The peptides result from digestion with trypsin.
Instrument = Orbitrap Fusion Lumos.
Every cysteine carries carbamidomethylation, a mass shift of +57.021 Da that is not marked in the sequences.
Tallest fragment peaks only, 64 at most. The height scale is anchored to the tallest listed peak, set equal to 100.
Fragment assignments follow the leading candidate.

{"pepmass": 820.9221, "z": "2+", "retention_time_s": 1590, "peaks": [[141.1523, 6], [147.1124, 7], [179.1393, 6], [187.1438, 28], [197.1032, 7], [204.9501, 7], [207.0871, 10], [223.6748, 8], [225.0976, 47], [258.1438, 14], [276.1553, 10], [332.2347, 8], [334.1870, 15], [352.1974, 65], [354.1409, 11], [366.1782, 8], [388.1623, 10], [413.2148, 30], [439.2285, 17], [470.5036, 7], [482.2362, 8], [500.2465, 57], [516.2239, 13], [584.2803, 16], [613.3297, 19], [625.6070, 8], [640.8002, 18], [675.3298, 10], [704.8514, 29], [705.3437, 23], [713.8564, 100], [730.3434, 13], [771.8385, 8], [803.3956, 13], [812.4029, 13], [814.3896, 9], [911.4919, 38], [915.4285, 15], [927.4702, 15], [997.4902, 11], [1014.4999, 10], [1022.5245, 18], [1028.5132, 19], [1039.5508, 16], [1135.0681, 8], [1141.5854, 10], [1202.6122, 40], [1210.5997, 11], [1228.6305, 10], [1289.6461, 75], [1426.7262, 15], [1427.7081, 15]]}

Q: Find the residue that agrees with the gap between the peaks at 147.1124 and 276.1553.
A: The peaks are 129.0429 apart, matching glutamate (E) with residue mass 129.0426.

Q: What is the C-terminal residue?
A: Lysine, K.

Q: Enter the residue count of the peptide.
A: 14 amino acid residues.

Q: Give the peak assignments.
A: 147.11 y1 +K | 276.16 y2 +E | 413.21 y3 +H | 500.25 y4 +S | 613.33 y5 +I | 911.49 y8 +GQI | 1039.55 y9 +Q | 1202.61 y10 +Y | 1289.65 y11 +S | 713.86 y12 2+ +H | 352.20 b3 +TIH | 439.23 b4 +S | 730.34 b6 +YQ | 915.43 b8 +GQ | 1028.51 b9 +I | 1228.63 b11 +IS | 258.14 y2-H2O | 482.24 y4-H2O | 1022.52 y9-NH3 | 704.85 y12-H2O 2+ | 705.34 y12-NH3 2+ | 334.19 b3-H2O | 584.28 b5-H2O | 187.14 a2 | 812.40 parent-NH3 2+ | 197.10 int. HS-CO | 207.09 int. HS-H2O | 225.10 int. HS | 354.14 int. SHE | 388.16 int. HSY

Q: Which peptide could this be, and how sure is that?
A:
1. TIHSYQGQIISHEK (0.99)

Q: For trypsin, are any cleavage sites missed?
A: Count: 0.

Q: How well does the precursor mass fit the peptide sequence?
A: Calculation gives m/z 820.9232, hence an error of -1.3 ppm.